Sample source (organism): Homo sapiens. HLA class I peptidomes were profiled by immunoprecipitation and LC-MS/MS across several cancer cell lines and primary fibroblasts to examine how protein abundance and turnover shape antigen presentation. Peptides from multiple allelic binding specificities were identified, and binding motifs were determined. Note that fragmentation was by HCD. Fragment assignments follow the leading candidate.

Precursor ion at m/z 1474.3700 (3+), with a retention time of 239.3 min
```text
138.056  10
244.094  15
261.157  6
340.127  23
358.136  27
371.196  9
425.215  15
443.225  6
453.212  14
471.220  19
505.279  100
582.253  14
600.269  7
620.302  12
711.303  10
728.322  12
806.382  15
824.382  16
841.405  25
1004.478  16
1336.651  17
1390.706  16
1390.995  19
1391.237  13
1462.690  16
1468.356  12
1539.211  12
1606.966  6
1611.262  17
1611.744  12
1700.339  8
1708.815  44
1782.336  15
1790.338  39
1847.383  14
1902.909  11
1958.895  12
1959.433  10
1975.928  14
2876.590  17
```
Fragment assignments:
261.157: y2 +NK
505.279: y4 +PF
620.302: y5 +D
806.382: y6 +W
1336.651: y11
1611.262: y29^2
1847.383: y33^2
1975.928: y35^2 +EQ
244.094: b2 +EN
358.136: b3 +N
471.220: b4 +I
600.269: b5 +E
728.322: b6 +Q
841.405: b7 +I
1004.478: b8 +Y
1958.895: b35^2
1700.339: y31-H2O^2
1782.336: y32-NH3^2
1902.909: y34-NH3^2
340.127: b3-H2O
453.212: b4-H2O
582.253: b5-H2O
711.303: b6-NH3
824.382: b7-NH3
443.225: a4
1468.356: precursor-H2O^3
Match: ENNIEQIYPVNAISFHNIHN(+0.98)TFATGGSDGFVNIWDPFNK
Confidence: very low
Close rivals: ENNIEQIYPVNAISFHN(+0.98)IHNTFATGGSDGFVNIWDPFNK - very low; ENNIEQIYPVN(+0.98)AISFHNIHNTFATGGSDGFVNIWDPFNK - very low; ENNIEQIYPVNAISFHNIHNTFATGGSDGFVNIWDPFNK at M+1 - very low
Protein's organism: Homo sapiens
Observed mass: 4420.088 Da